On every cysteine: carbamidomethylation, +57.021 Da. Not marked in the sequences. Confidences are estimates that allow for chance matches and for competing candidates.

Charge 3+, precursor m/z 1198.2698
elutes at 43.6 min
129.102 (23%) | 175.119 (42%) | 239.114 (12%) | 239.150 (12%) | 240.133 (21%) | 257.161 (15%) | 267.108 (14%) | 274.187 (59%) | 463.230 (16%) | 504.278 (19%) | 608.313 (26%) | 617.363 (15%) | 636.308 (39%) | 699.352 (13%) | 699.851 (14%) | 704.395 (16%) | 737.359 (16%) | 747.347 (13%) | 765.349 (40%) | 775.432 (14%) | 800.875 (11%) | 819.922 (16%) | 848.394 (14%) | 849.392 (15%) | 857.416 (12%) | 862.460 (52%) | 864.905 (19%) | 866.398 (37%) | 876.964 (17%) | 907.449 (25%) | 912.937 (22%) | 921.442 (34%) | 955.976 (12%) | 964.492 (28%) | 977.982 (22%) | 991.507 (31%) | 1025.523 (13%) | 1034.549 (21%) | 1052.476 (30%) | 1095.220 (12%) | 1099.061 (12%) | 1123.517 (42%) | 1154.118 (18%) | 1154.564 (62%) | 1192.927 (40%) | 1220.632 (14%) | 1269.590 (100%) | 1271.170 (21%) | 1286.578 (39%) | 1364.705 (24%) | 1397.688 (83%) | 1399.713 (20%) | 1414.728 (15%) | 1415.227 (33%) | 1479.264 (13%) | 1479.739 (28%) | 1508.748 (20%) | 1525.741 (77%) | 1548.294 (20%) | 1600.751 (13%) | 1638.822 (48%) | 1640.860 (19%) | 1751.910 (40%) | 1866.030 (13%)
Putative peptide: (-17.03)-QKASTHETWAYGKEQILLQKDYESASLTEVR - secure
Molecular formula: C159H246N42O53
Monoisotopic mass: 3591.7845 Da
Organism: Homo sapiens
Fragment assignments: 175.12 -> y1 | 239.11 -> int(TH) | 240.13 -> b2 | 257.16 -> y2-NH3 | 267.11 -> int(HE) | 274.19 -> y2 | 504.28 -> y4 | 608.31 -> a6 | 617.36 -> y5 | 636.31 -> b6 | 699.35 -> y12^2 | 699.85 -> y12^2 M+1 | 704.40 -> y6 | 737.36 -> a7 | 747.35 -> b7-H2O | 765.35 -> b7 | 775.43 -> y7 | 800.88 -> b14^2 | 819.92 -> y14^2 | 848.39 -> b8-H2O | 849.39 -> b8-H2O M+1 | 862.46 -> y8 | 864.91 -> b15^2 | 866.40 -> b8 | 912.94 -> b16-NH3^2 | 921.44 -> b16^2 | 977.98 -> b17^2 | 991.51 -> y9 | 1025.52 -> b18-H2O^2 | 1052.48 -> b9 | 1123.52 -> b10 | 1154.12 -> y20^2 | 1154.56 -> y10 | 1269.59 -> y11 | 1271.17 -> y22^2 | 1286.58 -> b11 | 1397.69 -> y12 | 1414.73 -> y24^2 | 1415.23 -> y24^2 M+1 | 1479.26 -> y25^2 | 1479.74 -> b26-H2O^2 | 1508.75 -> y13-NH3 | 1525.74 -> y13 | 1600.75 -> b14 | 1638.82 -> y14 | 1751.91 -> y15

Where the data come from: The sample originates from Homo sapiens. Experimental condition: clinical group: histologically normal; time: fetal; material: heart; extract: basic reversed-phase peptide fractionation; method: basic reversed-phase fractionation, LTQ Orbitrap Elite; fraction: 02. The digestion used trypsin. Fragmentation type: HCD.